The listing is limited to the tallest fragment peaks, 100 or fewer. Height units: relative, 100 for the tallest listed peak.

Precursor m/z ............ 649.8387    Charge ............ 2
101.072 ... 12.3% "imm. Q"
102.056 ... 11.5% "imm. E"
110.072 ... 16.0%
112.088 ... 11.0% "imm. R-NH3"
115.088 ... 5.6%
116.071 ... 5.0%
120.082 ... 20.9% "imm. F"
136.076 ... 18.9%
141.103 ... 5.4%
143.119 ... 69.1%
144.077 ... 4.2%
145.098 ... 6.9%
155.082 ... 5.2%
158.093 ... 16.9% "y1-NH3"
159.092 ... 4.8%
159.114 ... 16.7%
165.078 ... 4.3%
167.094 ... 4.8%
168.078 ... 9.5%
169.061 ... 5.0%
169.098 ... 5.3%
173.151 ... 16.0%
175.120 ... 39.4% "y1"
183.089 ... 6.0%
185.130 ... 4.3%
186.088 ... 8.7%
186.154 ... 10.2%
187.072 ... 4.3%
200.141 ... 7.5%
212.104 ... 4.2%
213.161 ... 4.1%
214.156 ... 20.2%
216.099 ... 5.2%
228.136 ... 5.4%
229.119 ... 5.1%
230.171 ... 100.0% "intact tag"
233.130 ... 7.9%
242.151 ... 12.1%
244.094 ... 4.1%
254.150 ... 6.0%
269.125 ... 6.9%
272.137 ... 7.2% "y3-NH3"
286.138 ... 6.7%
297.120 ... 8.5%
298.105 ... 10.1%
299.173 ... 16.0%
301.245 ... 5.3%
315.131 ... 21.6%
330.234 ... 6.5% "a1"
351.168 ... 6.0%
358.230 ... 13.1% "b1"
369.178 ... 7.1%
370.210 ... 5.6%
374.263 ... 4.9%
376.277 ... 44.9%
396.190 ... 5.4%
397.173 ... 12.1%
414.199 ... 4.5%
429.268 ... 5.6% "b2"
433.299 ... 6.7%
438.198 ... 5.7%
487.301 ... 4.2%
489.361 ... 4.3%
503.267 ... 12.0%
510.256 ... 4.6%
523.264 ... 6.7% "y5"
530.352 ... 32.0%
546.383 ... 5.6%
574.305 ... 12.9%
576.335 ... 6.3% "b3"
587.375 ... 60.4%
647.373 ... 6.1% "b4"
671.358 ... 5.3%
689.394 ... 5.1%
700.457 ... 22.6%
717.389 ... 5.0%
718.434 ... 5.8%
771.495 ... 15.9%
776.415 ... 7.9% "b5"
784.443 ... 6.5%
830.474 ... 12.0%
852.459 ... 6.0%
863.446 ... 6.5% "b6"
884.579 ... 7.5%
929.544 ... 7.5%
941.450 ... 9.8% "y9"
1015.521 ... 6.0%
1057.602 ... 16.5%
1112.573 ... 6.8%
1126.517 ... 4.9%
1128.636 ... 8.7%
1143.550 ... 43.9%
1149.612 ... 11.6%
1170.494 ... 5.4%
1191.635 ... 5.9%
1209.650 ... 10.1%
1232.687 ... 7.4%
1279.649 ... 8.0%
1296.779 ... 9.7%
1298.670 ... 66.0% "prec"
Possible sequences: {"[TMT6plex]-QAFAESFGGR": "90%"}
Mods: a TMT 6/10/11-plex tag on the N-terminus | Elemental formula: C55[13C]4H88N15[15N]O17 | Monoisotopic mass: 1297.6618 Da | Error: +0.8 ppm | Share of listed intensity explained: 29% | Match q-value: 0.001 | Taxon: Cupriavidus necator

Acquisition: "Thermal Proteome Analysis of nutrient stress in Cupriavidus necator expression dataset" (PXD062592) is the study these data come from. Sample from Cupriavidus necator H16. Recorded for this sample: strain: H16; material: cells. The protease used was trypsin. Instrument for these spectra: Q Exactive. The software merged each recognised isotope cluster into one peak at charge 1.